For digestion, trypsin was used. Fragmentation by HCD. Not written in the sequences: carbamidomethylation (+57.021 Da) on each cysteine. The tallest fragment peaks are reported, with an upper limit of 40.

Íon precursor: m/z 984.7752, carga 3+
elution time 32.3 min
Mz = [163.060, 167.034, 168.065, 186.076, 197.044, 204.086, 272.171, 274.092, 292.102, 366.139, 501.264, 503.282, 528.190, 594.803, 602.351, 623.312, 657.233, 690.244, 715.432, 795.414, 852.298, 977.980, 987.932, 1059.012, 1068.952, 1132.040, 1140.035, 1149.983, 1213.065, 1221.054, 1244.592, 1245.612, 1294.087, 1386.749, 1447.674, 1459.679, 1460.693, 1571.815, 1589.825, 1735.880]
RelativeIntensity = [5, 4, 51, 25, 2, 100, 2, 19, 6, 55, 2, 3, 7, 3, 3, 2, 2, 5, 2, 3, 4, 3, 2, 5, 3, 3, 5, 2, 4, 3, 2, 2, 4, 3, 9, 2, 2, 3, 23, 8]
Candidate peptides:
#1 EVNDTLLVNELK, glycosylated (about 1566 Da of glycan, composition uncertain) [fairly high]
Peak assignments: 204.086 = oxonium HexNAc | 366.139 = oxonium HexHexNAc | 168.065 = oxonium HexNAc-2H2O | 186.076 = oxonium HexNAc-H2O | 1589.825 = Y1 | 1735.880 = Y1+Fuc | 528.190 = oxonium Hex2HexNAc | 1140.035 = Y5^2 | 1059.012 = Y4^2 | 503.282 = y4 | 977.980 = Y3^2 | 1386.749 = Y0 | 602.351 = y5 | 795.414 = Y1^2 | 715.432 = y6